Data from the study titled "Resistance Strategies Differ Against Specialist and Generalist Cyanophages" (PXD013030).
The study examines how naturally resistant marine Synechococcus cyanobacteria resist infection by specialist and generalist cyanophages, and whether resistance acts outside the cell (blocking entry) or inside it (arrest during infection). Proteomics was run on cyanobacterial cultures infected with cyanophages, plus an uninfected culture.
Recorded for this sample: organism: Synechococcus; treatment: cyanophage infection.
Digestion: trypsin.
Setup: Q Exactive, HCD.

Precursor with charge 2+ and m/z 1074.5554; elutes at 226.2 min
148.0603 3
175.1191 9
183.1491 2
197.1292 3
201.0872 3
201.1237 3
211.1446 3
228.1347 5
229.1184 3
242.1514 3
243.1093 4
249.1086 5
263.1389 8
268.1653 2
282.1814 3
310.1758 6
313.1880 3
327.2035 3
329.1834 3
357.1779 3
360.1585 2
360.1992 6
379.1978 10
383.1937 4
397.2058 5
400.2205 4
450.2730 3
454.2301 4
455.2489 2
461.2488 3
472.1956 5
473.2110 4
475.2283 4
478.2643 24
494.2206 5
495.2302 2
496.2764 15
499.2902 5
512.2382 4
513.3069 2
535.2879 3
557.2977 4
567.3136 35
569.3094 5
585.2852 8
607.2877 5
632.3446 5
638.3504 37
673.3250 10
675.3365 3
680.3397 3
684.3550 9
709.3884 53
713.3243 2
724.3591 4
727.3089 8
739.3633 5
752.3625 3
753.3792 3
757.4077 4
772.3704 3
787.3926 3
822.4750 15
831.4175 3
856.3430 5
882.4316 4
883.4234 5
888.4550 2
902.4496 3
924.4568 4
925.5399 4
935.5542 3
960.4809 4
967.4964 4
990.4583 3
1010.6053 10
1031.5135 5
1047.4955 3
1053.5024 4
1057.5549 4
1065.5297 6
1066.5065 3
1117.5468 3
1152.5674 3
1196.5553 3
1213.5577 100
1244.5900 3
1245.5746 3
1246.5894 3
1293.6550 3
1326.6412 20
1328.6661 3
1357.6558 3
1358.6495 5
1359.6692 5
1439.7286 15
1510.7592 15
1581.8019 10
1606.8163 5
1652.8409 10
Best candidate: (pyro)-QVVSVAAALIPFLEHDDANR, probability 99%
Mods: cyclisation to pyroglutamate on the N-terminus
Calculated mass: 2147.1011 Da
Precursor error: -2.3 ppm
Explained intensity: 60%
Bond coverage: 12 of 19
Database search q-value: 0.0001
Measured neutral mass: 2147.096 Da
Fragment matches:
  175.12 y1
  183.15 internal IP-CO
  211.14 internal IP
  242.15 internal VAA
  282.18 a3
  310.18 b3
  313.19 internal VAAA
  327.20 internal AAAL
  329.18 internal SVAA
  360.20 y3
  379.20 b4-H2O
  397.21 b4
  475.23 y4
  478.26 b5-H2O
  496.28 b5
  567.31 b6
  607.29 y10 2+
  638.35 b7
  709.39 b8
  727.31 y6
  822.48 b9
  935.55 b10
  1213.56 y10
  1326.64 y11
  1439.73 y12
  1510.76 y13
  1581.80 y14
  1652.84 y15